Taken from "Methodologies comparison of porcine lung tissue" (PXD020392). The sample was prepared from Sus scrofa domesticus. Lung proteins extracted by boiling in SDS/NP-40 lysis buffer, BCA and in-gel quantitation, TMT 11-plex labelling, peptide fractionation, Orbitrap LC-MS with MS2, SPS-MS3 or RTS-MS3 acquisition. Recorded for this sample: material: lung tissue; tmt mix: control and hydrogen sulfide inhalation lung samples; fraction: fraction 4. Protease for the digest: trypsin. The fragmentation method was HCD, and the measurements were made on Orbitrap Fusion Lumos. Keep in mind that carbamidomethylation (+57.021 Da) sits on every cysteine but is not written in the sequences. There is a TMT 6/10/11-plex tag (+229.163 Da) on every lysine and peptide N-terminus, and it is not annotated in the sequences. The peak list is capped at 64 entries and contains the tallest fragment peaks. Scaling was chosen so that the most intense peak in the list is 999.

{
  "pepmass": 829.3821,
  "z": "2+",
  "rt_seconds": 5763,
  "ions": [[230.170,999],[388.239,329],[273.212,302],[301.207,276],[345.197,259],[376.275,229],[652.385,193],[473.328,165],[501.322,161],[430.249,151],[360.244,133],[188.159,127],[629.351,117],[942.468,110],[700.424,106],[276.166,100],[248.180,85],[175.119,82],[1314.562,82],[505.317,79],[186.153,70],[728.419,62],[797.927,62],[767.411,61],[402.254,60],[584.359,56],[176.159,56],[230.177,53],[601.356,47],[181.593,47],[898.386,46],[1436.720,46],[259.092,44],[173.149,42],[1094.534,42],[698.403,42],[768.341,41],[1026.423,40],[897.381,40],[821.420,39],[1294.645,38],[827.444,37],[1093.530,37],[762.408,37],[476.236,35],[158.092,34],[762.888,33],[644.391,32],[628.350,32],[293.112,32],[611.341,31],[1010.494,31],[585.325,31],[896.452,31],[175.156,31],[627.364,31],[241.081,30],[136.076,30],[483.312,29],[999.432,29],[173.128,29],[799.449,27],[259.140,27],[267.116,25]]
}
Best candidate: N[Deamidated]MYEEEINETR
ID confidence: 0.90
PTMs: deamidation on N1; Monoisotopic mass: 1656.7504 Da; Error: -0.5 ppm; Cleavages seen: 7 of 10; Protein: Lamin-B1 (LMNB1, A0A4X1UHX7); Position in protein: 210-220; Taxon: Sus scrofa; Neutral mass: 1656.750 Da; Order taken from the database: Y3-E4, I7-E9
Labelled peaks:
y1: 175.119
y2: 276.166
b1: 345.197
b2: 476.236
b4: 768.341
b5: 897.381
b6: 1026.423
y1-NH3: 158.092
y2-NH3: 259.140
imm. Y: 136.076
intact tag: 230.170